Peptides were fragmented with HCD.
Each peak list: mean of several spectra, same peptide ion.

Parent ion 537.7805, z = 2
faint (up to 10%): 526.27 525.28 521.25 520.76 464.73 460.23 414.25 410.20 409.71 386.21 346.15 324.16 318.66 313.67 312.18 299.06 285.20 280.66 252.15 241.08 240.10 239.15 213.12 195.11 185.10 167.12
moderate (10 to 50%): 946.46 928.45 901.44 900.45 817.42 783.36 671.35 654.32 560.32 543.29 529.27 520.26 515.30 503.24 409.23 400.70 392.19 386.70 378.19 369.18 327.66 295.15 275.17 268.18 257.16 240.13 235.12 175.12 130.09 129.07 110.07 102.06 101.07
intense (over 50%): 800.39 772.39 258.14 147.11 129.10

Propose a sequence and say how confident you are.
#1 KREEQEQK (0.99)

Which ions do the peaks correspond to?
mz,ion
101.07,imm(Q)
102.06,imm(E)
129.10,y1-H2O
130.09,y1-NH3
147.11,y1
257.16,y2-H2O
258.14,y2-NH3
268.18,b2-NH3
275.17,y2
285.20,b2
327.66,b5-NH3 2+
386.21,y3-H2O
392.19,b6-NH3 2+
400.70,b6 2+
414.25,b3
464.73,b7 2+
515.30,a4
525.28,b4-H2O
526.27,b4-NH3
529.27,parent-NH3 2+
543.29,b4
654.32,b5-NH3
671.35,b5
772.39,a6
783.36,b6-NH3
800.39,b6
900.45,a7
901.44,a7 iso1
928.45,b7
946.46,y7

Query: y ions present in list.
y1, y2 and y7.